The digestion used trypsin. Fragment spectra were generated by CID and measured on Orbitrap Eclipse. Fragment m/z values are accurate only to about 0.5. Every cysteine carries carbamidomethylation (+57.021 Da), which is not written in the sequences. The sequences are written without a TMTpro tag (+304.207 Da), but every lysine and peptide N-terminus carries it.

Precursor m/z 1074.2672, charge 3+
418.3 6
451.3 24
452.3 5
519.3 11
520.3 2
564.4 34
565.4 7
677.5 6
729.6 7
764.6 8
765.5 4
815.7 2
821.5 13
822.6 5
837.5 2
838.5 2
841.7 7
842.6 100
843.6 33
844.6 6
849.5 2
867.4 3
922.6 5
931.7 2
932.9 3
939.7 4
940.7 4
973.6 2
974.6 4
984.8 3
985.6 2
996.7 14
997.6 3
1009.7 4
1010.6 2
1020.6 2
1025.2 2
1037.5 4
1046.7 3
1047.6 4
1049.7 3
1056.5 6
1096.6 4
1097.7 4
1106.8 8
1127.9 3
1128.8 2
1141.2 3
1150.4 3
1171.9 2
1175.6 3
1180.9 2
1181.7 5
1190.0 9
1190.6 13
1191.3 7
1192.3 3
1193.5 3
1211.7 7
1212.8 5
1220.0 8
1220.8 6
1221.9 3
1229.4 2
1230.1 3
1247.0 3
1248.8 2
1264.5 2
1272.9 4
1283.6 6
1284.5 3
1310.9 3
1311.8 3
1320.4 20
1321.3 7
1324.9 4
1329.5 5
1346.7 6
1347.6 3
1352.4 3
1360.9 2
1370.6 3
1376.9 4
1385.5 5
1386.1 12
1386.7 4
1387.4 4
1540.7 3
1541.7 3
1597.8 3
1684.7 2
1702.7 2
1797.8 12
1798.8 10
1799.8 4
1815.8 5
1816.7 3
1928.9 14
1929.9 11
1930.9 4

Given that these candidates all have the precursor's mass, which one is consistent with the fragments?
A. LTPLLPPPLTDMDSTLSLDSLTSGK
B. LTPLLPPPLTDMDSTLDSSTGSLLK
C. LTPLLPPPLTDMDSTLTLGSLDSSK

Selected: B, LTPLLPPPLTDMDSTLDSSTGSLLK. The number of matched b and y ions is 12 for A, 19 for B and 14 for C.

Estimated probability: 99%
Peak identities: y1 = 451.3, y2 = 564.4, y3 = 677.5, y4 = 764.6, y5 = 821.5, y6 = 922.6, y7 = 1009.7, y8 = 1096.6, y9 = 1211.7, y20^2 = 1190.0, b1 = 418.3, b2 = 519.3, b4 = 729.6, b5 = 842.6, b6 = 939.7, b18^2 = 1106.8, b24^2 = 1386.1, b16-18^2 = 996.7, b23-18^2 = 1320.4, y1 isotope = 452.3, b2 isotope = 520.3, y2 isotope = 565.4, y4 isotope = 765.5, y5 isotope = 822.6, b5 isotope = 843.6, y7 isotope = 1010.6, y9 isotope = 1212.8